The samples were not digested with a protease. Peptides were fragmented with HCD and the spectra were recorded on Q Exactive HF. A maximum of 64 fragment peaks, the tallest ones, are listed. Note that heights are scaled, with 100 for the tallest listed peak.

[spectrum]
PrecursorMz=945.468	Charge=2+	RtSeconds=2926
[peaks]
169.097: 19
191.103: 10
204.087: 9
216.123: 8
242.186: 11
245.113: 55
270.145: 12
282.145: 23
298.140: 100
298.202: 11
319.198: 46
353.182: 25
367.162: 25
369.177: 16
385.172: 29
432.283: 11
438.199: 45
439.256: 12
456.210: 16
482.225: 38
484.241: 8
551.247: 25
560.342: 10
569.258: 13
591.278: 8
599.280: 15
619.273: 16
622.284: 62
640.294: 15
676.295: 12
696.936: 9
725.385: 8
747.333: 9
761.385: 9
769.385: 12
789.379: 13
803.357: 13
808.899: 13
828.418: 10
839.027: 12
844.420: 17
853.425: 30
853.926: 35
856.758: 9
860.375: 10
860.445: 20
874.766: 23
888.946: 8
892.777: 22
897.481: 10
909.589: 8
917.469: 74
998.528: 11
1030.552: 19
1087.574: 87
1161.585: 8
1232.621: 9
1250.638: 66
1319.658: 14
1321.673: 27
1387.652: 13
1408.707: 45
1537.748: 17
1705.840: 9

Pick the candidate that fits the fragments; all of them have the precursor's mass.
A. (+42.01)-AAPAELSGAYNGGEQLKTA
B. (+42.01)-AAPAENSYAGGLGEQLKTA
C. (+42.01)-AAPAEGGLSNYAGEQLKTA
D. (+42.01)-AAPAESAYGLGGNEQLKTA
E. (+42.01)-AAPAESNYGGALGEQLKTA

It's D: (+42.01)-AAPAESAYGLGGNEQLKTA. Match counts for b and y ions: 14 for A, 13 for B, 13 for C, 23 for D and 15 for E.

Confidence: firm
Interpreted peaks:
internal-PAE: 298.140
y11: 1087.574
y9: 917.469
y12: 1250.638
b7-18: 622.284
y3: 319.198
y14: 1408.707
b5: 482.225
y17^2 isotope: 853.926
y17^2: 853.425
internal-PAES: 385.172
y13: 1321.673
b4: 353.182
b6-18: 551.247
b3: 282.145
y8: 860.445
internal-AP: 169.097
y10: 1030.552
y17-18^2: 844.420
y15: 1537.748
internal-APAE: 369.177
internal-PAESAY: 619.273
internal-PAESA: 456.210
b7: 640.294
b6: 569.258
b8: 803.357
y15^2: 769.385
internal-LK: 242.186
y4: 432.283
b9: 860.375
y2: 191.103
y5: 560.342
y12-18: 1232.621
y17: 1705.840
y18^2: 888.946